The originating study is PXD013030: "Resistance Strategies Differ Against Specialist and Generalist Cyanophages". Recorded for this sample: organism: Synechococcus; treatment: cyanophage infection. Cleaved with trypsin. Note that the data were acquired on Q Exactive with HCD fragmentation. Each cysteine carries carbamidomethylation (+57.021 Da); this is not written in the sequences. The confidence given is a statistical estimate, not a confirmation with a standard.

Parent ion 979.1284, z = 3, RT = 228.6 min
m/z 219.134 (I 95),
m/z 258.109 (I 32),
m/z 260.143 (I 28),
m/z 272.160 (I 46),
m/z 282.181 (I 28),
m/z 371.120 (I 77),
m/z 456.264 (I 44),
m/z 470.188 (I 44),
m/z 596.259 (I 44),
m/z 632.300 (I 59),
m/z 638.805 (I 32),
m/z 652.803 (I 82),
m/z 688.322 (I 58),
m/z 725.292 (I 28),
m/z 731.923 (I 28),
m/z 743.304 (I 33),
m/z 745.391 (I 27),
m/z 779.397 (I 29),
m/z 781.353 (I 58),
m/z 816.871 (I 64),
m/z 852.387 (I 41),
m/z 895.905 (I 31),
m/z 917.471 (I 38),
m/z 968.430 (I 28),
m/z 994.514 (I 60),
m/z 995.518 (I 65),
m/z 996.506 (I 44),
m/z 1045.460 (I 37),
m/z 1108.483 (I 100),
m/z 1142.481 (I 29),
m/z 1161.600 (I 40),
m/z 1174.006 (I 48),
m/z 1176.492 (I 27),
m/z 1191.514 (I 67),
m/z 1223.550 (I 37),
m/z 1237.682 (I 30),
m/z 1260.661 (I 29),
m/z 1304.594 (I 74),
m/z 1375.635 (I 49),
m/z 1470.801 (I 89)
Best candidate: KMPVTTGDCSNIAGEAASYFDMVISAIS, probability 90%
Modifications: only the fixed ones
Molecular formula: C125H199N31O44S3
Explained intensity: 54%
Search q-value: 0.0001
Precursor neutral mass: 2934.363 Da
Stretches of unproven order: K1-M2, P3-V4, T5-N11, G14-E15, Y19-D21, I24-A26, I27-S28
Labelled peaks:
219.134  y2
258.109  internal AGE
260.143  b2
272.160  y3-H2O
456.264  b4
596.259  b11^2
652.803  b12^2
688.322  b13^2
781.353  b15^2
816.871  b16^2
852.387  b17^2
895.905  b18^2
968.430  b19-H2O^2
1108.483  b21^2
1174.006  b22^2
1191.514  b11
1223.550  b23^2
1304.594  b12
1375.635  b13